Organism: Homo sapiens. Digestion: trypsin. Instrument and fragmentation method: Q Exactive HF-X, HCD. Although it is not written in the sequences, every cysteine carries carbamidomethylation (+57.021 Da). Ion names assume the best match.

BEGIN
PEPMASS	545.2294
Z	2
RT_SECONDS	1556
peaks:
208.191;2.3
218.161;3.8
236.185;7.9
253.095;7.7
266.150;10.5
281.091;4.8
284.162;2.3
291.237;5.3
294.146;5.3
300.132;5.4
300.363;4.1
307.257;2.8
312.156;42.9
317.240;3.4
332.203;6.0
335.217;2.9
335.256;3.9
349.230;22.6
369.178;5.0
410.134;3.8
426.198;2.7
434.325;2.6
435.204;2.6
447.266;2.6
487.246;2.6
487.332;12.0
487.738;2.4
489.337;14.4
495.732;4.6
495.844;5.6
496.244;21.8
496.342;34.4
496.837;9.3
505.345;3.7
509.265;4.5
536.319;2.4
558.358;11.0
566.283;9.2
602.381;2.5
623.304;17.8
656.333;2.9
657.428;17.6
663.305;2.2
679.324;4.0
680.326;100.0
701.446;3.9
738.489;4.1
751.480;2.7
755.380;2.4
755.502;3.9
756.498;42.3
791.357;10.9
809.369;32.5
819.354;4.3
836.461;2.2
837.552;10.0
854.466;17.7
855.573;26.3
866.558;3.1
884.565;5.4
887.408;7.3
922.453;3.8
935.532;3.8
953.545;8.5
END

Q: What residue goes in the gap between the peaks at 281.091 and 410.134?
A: The distance between the peaks is 129.043, which fits the residue mass of glutamate (E), 129.043.

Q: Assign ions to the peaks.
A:
mz,ion
349.23,y3
509.27,y4
566.28,y5
623.30,y6
312.16,y6 2+
680.33,y7
809.37,y8
922.45,y9
281.09,b2
410.13,b3
332.20,y3-NH3
663.31,y7-NH3
791.36,y8-H2O
369.18,b4-H3PO4
426.20,b5-H3PO4
253.10,a2
496.24,prec-H3PO4 2+

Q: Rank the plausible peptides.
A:
#1 S[+79.9663]LEGGGCPAR[+6.0201] (confidence 0.99)

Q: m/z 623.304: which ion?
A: m/z 623.304 corresponds to y6, i.e. the last 6 residues (GGCPAR), charge 1+.